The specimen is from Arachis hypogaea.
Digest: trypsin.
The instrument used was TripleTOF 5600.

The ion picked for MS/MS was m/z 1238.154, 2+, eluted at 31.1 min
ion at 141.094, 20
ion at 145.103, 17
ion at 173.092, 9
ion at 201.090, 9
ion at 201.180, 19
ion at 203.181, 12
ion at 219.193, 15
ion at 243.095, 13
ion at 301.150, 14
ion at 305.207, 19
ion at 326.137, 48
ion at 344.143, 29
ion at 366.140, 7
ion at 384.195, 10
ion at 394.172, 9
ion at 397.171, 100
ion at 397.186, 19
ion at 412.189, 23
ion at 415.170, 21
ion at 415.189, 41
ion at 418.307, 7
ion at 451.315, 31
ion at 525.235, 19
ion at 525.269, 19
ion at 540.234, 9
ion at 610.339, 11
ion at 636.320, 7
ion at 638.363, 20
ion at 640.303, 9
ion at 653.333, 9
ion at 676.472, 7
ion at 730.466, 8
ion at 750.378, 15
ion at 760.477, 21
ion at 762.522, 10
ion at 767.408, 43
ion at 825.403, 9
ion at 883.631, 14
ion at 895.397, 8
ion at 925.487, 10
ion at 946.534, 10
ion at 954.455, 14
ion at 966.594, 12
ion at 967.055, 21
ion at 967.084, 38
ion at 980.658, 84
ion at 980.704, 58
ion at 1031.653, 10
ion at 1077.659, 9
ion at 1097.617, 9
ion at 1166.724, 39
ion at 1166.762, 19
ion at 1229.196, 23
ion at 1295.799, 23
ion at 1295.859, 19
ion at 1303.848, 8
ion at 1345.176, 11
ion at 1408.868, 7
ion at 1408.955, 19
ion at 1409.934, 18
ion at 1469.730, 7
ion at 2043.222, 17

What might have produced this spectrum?
[Acetyl]-AETAQPNAELLEWPK[iTRAQ8plex]K[iTRAQ8plex] - 0.99

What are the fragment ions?
173.092 is internal TA, 201.090 is internal AE, 243.095 is b2, 301.150 is internal TAQ, 326.137 is b3-18, 344.143 is b3, 397.171 is b4-18, 415.189 is b4, 451.315 is y1, 525.235 is b5-18, 525.269 is internal PNAEL, 640.303 is b6, 883.631 is y2, 967.084 is y11^2+, 980.658 is y3, 1166.762 is y4, 1229.196 is p-18^2+, 1295.799 is y5, 1408.868 is y6, 2043.222 is y12-18

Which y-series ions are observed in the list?
y1, y2, y3, y4, y5, y6 and y11.

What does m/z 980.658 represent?
What appears at m/z 980.658 is y3, namely the last 3 residues (PKK), charge 1+.

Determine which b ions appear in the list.
b2, b3, b4 and b6.

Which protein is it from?
Lactoylglutathione lyase (Ahy_A04g021207, A0A445DJL0), residues 2 to 17; the same sequence is also encoded elsewhere (other genes: 1).